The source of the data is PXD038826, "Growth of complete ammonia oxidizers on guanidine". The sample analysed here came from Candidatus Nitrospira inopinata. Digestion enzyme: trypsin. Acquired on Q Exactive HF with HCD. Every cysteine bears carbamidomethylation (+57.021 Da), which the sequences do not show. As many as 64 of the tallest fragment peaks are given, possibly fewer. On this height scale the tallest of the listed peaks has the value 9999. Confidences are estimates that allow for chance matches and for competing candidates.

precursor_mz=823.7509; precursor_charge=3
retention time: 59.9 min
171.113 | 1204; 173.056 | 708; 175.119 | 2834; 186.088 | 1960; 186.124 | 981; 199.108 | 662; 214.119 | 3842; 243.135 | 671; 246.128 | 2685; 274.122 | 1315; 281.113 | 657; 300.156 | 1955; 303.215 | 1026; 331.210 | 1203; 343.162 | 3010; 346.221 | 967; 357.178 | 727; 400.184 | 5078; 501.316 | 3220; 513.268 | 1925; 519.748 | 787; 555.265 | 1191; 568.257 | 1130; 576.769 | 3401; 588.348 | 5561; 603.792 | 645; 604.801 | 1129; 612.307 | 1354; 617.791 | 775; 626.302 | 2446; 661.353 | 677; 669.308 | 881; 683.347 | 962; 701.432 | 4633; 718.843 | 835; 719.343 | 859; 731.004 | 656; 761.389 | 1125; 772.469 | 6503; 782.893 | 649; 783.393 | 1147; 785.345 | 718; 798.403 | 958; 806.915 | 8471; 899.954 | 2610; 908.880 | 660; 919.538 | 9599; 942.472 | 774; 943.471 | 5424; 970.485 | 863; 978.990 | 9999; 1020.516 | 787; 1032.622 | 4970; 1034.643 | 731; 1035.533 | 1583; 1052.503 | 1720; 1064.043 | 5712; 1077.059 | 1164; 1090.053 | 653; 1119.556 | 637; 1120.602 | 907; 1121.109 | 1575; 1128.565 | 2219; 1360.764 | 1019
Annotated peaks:
* 978.990 = y17++
* 806.915 = y14++
* 1064.043 = y19++
* 943.471 = y16++
* 400.184 = b4+
* 214.119 = b2+
* 343.162 = b3+
* 175.119 = y1+
* 899.954 = y15++
* 1128.565 = y20++
* 300.156 = LEG internal
* 513.268 = b5+
* 1052.503 = y9+
* 1035.533 = y18++
* 171.113 = GI internal
* 186.124 = a2+
* 798.403 = y14-NH3++
* 970.485 = y17-NH3++
* 785.345 = y6+
* 661.353 = y11++
* 243.135 = LE internal
* 1119.556 = y20-H2O++
Best candidate: [Carbamyl]-GLEGIASWPGHRLPAVAMFTCR
How sure: 0.85
Runners-up: none
Calculated mass: 2468.2205 Da
Precursor mass error: +4.2 ppm
Intensity explained: 46%
Taxon: Candidatus Nitrospira
Stretches of unproven order: G1-L2, P9-H11, R12-L13, P14-V16, A17-C21